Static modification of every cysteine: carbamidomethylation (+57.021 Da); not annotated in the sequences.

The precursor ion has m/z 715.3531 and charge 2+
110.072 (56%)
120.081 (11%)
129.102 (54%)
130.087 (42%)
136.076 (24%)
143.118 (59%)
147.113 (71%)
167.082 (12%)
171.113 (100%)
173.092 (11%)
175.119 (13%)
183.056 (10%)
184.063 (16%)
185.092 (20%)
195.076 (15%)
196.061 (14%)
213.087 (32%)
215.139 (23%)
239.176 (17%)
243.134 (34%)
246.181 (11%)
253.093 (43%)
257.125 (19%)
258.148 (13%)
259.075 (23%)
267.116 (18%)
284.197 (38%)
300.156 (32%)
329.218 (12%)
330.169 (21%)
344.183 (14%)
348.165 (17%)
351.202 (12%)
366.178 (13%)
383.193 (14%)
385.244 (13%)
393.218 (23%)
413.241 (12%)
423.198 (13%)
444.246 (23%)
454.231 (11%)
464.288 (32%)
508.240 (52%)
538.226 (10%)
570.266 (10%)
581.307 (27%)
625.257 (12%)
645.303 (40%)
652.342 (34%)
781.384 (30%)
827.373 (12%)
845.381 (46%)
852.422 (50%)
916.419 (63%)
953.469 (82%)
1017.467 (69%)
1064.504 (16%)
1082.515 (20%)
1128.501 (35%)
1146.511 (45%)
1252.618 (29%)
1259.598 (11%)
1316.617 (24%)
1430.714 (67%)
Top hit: IGLETAEAHDM[Oxidation]VK [confident]
PTMs: oxidation on M11
Theoretical neutral mass: 1428.6919 Da
Matched intensity: 73%
Backbone bonds with an ion: 11 of 12
Fragment assignments:
* 110.072 = imm(H)
* 129.102 = y1-H2O
* 130.087 = y1-NH3
* 143.118 = a2
* 147.113 = y1
* 171.113 = b2
* 173.092 = internal TA
* 215.139 = internal LE-CO
* 243.134 = internal LE
* 246.181 = y2
* 253.093 = internal HD
* 284.197 = b3
* 300.156 = internal GLE
* 329.218 = y3-CH4SO
* 344.183 = internal LET
* 385.244 = a4
* 393.218 = y3
* 413.241 = b4
* 423.198 = y7^2
* 444.246 = y4-CH4SO
* 508.240 = y4
* 581.307 = y5-CH4SO
* 645.303 = y5
* 652.342 = y6-CH4SO
* 781.384 = y7-CH4SO
* 827.373 = y7-H2O
* 845.381 = y7
* 852.422 = y8-CH4SO
* 916.419 = y8
* 953.469 = y9-CH4SO
* 1017.467 = y9
* 1082.515 = y10-CH4SO
* 1128.501 = y10-H2O
* 1146.511 = y10
* 1252.618 = y12-CH4SO
* 1259.598 = y11
* 1316.617 = y12

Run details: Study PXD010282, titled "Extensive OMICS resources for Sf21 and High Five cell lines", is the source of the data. The study's record names Spodoptera frugiperda and Trichoplusia ni. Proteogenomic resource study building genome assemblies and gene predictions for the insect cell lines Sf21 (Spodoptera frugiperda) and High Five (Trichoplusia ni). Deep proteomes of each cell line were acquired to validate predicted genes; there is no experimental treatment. Sample details: strain: Sf21; material: cells; extract: tryptic peptides, high pH reversed-phase prefractionated; method: MaxQuant Andromeda peak list, HCD FTMS. The proteins were cleaved with trypsin. Multiply charged fragments may be listed at their singly charged m/z, since the data were charge-deconvoluted.